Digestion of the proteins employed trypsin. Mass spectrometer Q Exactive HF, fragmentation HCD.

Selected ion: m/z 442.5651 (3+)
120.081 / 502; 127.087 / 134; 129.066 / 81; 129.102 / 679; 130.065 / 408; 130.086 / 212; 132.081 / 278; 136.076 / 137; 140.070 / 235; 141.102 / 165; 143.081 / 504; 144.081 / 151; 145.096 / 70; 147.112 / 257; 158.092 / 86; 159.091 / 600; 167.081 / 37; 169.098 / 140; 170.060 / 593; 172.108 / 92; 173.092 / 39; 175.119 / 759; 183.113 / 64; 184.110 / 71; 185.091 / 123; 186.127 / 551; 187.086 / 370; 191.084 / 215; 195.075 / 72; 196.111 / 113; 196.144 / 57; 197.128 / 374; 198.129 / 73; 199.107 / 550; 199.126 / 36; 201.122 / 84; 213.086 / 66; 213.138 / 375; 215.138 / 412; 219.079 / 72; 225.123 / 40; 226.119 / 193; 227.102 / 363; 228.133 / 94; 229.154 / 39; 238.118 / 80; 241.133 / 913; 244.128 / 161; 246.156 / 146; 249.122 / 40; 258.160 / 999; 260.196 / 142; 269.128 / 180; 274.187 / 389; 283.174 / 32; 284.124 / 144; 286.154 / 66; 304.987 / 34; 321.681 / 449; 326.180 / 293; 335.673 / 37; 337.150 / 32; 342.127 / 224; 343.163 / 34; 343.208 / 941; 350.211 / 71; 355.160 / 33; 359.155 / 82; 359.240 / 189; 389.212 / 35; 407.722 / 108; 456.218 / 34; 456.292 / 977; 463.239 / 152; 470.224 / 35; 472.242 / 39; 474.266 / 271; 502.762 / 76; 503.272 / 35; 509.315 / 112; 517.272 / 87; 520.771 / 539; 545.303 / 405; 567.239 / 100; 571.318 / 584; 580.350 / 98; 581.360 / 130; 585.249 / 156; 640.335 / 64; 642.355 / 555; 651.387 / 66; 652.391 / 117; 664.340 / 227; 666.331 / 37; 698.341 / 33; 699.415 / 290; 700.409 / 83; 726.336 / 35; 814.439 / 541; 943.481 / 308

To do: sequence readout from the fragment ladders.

The precursor appears at m/z 442.5651 with charge 3+; its neutral mass is 1324.673 Da.

y-ion series, C-terminus onward, starting at 19.018 (water plus a proton):
y1 175.119: +156.101 = R
y2 246.156: +71.037 = A
y3 343.208: +97.052 = P
y4 456.292: +113.084 = L/I
y5 571.318: +115.026 = D
y6 699.415: +128.097 = K
y7 814.439: +115.024 = D
y8 943.481: +129.042 = E
Delta mass, final y ion to intact peptide (MH+): 382.20 = a gap, left open

What the steps support is [gap 382.20]EDKDLPAR; they leave the rest open. Any L could be I.

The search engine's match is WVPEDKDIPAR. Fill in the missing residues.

382.20 = WVP (calculated 382.200)
Whole peptide: calculated 1324.678 Da, measured 1324.673.

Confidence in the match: 0.99
Labelled peaks:
158.092	y(1)-NH3
159.091	imm. W
172.108	y(3)++
175.119	y(1)
246.156	y(2)
258.160	a(2)
286.154	b(2)
326.180	y(3)-NH3
342.127	PED internal
343.208	y(3)
350.211	y(6)++
359.155	DKD internal
407.722	y(7)++
456.292	y(4)
463.239	y(8)-H2O++
470.224	PEDK internal
472.242	y(8)++
520.771	y(9)++
571.318	y(5)
585.249	PEDKD internal
699.415	y(6)
814.439	y(7)
943.481	y(8)